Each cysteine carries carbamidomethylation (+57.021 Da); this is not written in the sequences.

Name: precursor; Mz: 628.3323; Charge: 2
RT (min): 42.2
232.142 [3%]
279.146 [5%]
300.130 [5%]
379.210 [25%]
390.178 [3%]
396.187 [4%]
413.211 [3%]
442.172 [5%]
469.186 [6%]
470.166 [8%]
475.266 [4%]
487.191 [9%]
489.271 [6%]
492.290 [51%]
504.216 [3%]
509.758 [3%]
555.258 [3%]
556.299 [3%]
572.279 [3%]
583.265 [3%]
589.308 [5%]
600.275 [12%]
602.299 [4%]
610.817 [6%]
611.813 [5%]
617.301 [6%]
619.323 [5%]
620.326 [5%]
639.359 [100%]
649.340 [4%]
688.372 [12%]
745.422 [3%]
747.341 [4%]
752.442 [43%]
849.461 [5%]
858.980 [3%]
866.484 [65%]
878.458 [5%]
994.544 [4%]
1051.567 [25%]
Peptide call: GFGQNLFLFGR
Estimated probability: 99%
Modifications: none
Chemical formula: C60H86N16O14
Calculated mass: 1254.6509 Da
Matched intensity: 80%
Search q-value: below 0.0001
Measured neutral mass: 1254.650 Da
Fragment matches: y2 (232.14), int GQN (300.13), y3 (379.21), b4 (390.18), int GQNL (413.21), y4-NH3 (475.27), b5-NH3 (487.19), y4 (492.29), b5 (504.22), a6 (589.31), b6-NH3 (600.28), b6 (617.30), parent-H2O++ (619.32), y5 (639.36), b7-NH3 (747.34), y6 (752.44), y7-NH3 (849.46), y7 (866.48), y8 (994.54), y9 (1051.57)

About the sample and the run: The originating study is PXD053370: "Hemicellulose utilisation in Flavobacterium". The sample was prepared from Flavobacterium sp. F52. Experimental condition: material: whole cells; medium: minimal A medium with glucose. The digest was prepared with trypsin. Instrument for these spectra: Orbitrap Fusion.